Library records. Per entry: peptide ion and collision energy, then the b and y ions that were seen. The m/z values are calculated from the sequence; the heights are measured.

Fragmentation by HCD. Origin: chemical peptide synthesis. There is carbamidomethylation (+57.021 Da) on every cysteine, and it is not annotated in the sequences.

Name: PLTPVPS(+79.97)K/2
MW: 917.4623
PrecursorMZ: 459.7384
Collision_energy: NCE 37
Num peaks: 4
147.113 35 y1
211.144 100 b2
312.192 52 b3
508.313 10 b5

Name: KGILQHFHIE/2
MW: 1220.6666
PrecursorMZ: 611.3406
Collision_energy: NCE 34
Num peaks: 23
148.060 30 y1
186.124 12 b2
261.145 38 y2
299.208 25 b3
339.208 5 b6^2
398.203 66 y3
412.292 17 b4
412.742 6 b7^2
462.240 4 y7^2
481.272 100 b8^2
518.782 4 y8^2
537.814 25 b9^2
540.350 10 b5
545.272 19 y4
547.293 10 y9^2
677.409 29 b6
682.331 24 y5
810.389 11 y6
824.478 63 b7
923.473 17 y7
961.537 28 b8
1036.557 5 y8
1093.579 22 y9

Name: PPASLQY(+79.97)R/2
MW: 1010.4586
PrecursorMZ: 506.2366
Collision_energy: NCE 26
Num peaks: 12
175.119 2 y1
195.113 4 b2
266.150 5 b3
353.182 2 b4
418.149 2 y2
457.710 100 y7^2
546.207 5 y3
594.325 2 b6
659.291 6 y4
746.323 15 y5
817.360 19 y6
914.413 38 y7

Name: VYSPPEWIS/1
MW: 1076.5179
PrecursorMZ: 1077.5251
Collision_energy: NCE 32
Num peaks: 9
263.139 2 b2
350.171 2 b3
544.277 1 b5
631.309 8 y5
673.319 2 b6
728.361 100 y6
815.393 5 y7
859.398 9 b7
972.483 4 b8

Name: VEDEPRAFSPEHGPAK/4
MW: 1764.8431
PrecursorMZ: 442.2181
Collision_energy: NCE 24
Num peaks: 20
147.113 6 y1
229.118 18 b2
255.145 6 y5^2
315.203 1 y3
344.145 2 b3
368.193 10 y7^2
372.224 7 y4
411.709 2 y8^2
431.895 33 y12^3
473.188 3 b4
474.909 8 y13^3
509.283 6 y5
513.251 100 y14^3
540.586 2 b15^3
556.266 57 y15^3
598.812 1 y11^2
638.326 2 y6
647.339 15 y12^2
711.860 2 y13^2
735.378 7 y7

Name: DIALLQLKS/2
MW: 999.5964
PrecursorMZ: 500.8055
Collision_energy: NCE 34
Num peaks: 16
106.050 6 y1
229.118 80 b2
234.145 25 y2
294.689 2 y5^2
300.155 59 b3
347.229 18 y3
386.750 1 y7^2
413.239 16 b4
448.284 2 b8^2
475.287 16 y4
526.324 5 b5
588.372 42 y5
654.382 4 b6
701.456 29 y6
767.466 2 b7
772.493 100 y7

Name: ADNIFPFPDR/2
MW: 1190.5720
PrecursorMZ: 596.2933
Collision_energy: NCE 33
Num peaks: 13
175.119 18 y1
187.071 7 b2
301.114 40 b3
316.164 4 y5^2
387.199 12 y3
389.698 3 y6^2
414.198 12 b4
534.267 5 y4
561.267 3 b5
631.320 100 y5
778.388 64 y6
891.472 8 y7
1005.515 2 y8

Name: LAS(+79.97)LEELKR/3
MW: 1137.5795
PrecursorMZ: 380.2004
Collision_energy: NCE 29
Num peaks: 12
175.119 49 y1
185.128 27 b2
208.653 9 y3^2
273.174 2 y4^2
303.214 28 y2
337.695 13 y5^2
352.127 3 b3
394.237 12 y6^2
416.298 45 y3
545.341 90 y4
674.383 100 y5
787.467 11 y6

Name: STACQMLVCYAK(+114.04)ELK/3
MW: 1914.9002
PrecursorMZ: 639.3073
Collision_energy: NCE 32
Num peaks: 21
147.113 17 y1
189.087 25 b2
260.197 11 y2
389.239 10 y3
433.243 3 y6^2
513.258 16 y7^2
548.213 17 b5
562.792 6 y8^2
619.334 2 y9^2
631.377 34 y4
679.254 25 b6
702.414 56 y5
792.338 15 b7
828.899 3 y12^2
864.417 5 y13^2
865.478 65 y6
891.406 3 b8
1025.508 100 y7
1124.577 52 y8
1237.661 22 y9
1368.701 8 y10

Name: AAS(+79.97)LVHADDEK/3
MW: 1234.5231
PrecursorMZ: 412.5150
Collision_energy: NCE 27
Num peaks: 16
143.081 38 b2
147.113 41 y1
276.155 100 y2
310.080 5 b3
330.149 2 b6^2
357.656 42 y6^2
391.182 17 y3
407.190 27 y7^2
463.733 8 y8^2
506.209 16 y4
547.232 14 y9^2
577.246 52 y5
582.750 2 y10^2
714.305 79 y6
813.374 18 y7
926.458 2 y8

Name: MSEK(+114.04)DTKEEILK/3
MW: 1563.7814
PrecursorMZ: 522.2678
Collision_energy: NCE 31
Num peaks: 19
147.113 12 y1
219.080 5 b2
260.197 7 y2
373.281 2 y3
380.234 2 y6^2
430.758 25 y7^2
488.271 1 y8^2
502.324 2 y4
590.260 1 b4
596.761 2 b9^2
609.340 14 y9^2
631.366 9 y5
653.303 2 b10^2
673.862 18 y10^2
705.287 5 b5
717.378 100 y11^2
759.461 2 y6
860.509 3 y7
975.536 4 y8